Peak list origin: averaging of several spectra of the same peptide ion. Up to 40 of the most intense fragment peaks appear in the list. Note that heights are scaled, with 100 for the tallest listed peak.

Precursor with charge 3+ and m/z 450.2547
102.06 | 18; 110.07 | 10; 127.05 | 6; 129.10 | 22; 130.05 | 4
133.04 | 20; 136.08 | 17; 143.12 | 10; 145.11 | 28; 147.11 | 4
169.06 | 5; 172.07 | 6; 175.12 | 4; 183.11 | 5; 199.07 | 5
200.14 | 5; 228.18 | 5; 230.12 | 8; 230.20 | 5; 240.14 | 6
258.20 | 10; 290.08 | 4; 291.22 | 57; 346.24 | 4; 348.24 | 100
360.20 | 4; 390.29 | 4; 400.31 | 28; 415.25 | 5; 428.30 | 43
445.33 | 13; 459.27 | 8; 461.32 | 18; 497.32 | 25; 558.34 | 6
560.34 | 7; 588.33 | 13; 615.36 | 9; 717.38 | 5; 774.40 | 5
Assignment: [iTRAQ4plex]-IGLC[Carbamidomethyl]EGNLGK[iTRAQ4plex] (99%)
Formula: C52[13C]6H101N15[15N]2O17S | Calculated mass: 1347.7424 Da | Share of listed intensity explained: 68%
Annotation: {"348.24": "y2", "291.22": "y1", "428.30": "b3", "145.11": "tag ion", "400.31": "a3", "133.04": "C(cam) immonium", "102.06": "E immonium", "461.32": "y3", "588.33": "b4", "258.20": "b1", "615.36": "y5-NH3", "560.34": "a4", "558.34": "y4-NH3", "172.07": "internal-GN", "774.40": "b6", "717.38": "b5", "230.20": "a1", "290.08": "internal-C[Carbamidomethyl]E"}

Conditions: Sample source (organism): Plasmodium falciparum. Peptide fragmentation: HCD.